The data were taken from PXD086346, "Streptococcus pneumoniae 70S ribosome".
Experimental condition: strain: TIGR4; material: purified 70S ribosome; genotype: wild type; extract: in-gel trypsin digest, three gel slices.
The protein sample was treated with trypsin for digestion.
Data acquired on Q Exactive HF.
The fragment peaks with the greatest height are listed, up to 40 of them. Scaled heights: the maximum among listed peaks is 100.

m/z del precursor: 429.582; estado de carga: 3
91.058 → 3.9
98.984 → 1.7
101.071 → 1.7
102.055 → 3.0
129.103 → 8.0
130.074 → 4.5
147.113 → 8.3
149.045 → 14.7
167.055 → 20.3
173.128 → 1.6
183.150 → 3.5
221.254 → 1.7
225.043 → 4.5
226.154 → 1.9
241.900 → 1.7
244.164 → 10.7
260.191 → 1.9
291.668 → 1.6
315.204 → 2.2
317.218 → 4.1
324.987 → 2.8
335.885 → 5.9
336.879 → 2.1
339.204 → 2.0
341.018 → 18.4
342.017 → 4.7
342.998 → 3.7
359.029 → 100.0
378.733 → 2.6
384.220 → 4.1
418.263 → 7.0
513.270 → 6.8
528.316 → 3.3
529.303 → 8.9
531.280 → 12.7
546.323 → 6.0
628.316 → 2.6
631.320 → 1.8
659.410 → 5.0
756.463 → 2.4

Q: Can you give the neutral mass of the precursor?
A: 1285.724 Da, the result of (m/z minus 1.00728) times 3.

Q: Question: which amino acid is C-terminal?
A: It is lysine (K).

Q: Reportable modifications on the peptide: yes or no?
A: None.

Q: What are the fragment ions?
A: 147.11: y1 +K, 317.22: y3 +GL, 418.26: y4 +T, 546.32: y5 +Q, 659.41: y6 +L, 756.46: y7 +P, 378.73: y7^2+, 315.20: b3 +KSV, 531.28: b5 +SE, 129.10: y1-H2O, 528.32: y5-H2O, 529.30: y5-NH3, 384.22: b4-H2O, 513.27: b5-H2O, 339.20: internal-PLQ, 101.07: imm Q, 102.06: imm E

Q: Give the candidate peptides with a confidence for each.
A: KSVSEPLQTGLK (secure, 99%)

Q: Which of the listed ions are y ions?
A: y1, y3, y4, y5, y6 and y7.

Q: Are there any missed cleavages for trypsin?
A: 1 missed: after K1.

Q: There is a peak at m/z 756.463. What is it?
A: m/z 756.463 = y7; the last 7 residues (PLQTGLK), charge 1+.

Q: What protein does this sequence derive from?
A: ATP synthase subunit alpha (atpA, Q97PT4), residues 140 to 151.